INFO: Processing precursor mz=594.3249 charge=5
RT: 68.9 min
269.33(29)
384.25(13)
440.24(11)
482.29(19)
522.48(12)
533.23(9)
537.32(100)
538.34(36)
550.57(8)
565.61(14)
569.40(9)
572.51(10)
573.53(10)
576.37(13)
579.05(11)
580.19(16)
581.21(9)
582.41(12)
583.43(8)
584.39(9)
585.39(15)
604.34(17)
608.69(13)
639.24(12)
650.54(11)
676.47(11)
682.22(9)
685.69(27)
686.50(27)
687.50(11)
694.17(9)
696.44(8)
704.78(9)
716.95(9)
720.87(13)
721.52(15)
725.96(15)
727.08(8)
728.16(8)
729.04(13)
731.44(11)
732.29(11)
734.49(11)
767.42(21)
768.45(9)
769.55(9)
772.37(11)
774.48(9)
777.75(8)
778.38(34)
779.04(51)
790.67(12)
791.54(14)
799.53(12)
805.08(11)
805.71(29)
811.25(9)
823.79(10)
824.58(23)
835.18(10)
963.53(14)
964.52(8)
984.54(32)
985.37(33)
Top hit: KPAAGLSAAPVPPAAAPLLDFSSDSVPPAPR (strong)
PTMs: none; Chemical formula: C135H215N35O40; Error: +0.5 ppm; Matched intensity: 24%; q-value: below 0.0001; Protein match: Reticulon-4 (Rtn4, Q99P72); Position in protein: 59-89
Interpreted peaks:
mz,ion
384.25,b9++
440.24,y4+
482.29,b11++
537.32,y5+
650.54,b15++
696.44,b8+
734.49,b17++
767.42,b9+
768.45,b9+ iso1
799.53,y15++
835.18,y16++
963.53,b11+
964.52,b11+ iso1

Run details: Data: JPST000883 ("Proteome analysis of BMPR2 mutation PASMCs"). Species of origin: Mus musculus. Experimental condition: material: pulmonary artery smooth muscle cells; genotype: BMPR2 mutant, PERK conditional knockout; treatment: hypoxia. The sample was digested using trypsin. The mass spectrometer used for acquisition was Orbitrap Fusion ETD. Expect fragment mass errors of up to 0.5 m/z.